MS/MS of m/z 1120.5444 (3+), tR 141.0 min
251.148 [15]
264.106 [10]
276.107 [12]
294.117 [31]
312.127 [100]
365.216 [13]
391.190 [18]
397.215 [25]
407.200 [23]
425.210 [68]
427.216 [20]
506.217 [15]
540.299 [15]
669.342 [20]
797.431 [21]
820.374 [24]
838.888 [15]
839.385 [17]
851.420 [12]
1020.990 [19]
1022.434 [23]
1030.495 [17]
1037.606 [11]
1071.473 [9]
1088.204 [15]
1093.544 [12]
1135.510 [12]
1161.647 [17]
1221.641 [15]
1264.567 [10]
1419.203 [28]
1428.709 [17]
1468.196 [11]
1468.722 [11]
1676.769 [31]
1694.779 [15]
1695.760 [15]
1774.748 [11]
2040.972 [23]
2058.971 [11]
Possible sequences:
* SSHLPTEVIEKPPAVPVS(+79.97)FEISDAKDDSER (high)
Modifications: phosphorylation on S18
Molecular formula: C143H228N37O54P
Calculated mass: 3358.5970 Da
Share of listed intensity explained: 74%
Bonds covered: 12 of 29
Measured neutral mass: 3358.611 Da
Residues whose order the peaks leave open: S1-H3, P5-V8, I9-E10, P12-V15, P16-F19, S22-D23, A24-D26, S28-R30
Identified fragments:
312.127: b3
425.210: b4
1676.769: y15-H3PO4
294.117: b3-H2O
397.215: a4
820.374: y7
407.200: b4-H2O
2040.972: y19-H3PO4
1022.434: y9
427.216: int(PTEV)
669.342: int(PTEVIE)
1020.990: y19-H3PO4^2
391.190: y3
839.385: y15-H3PO4^2 13C
251.148: int(HL)
838.888: y15-H3PO4^2
506.217: y4
540.299: int(PTEVI)
1221.641: b11
365.216: int(PPAV)
1093.544: b10
851.420: b8
1135.510: y10
1774.748: y15
1468.196: y26^2
1264.567: y11

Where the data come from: Species in the dataset: Macaca mulatta and Rattus norvegicus. Recorded for this sample: material: dorsolateral prefrontal cortex; time: 25.3 years of age; age group: aged; extract: heat-stable fraction, TiO2 phosphopeptide enrichment. Protease: trypsin. MS used: Q Exactive.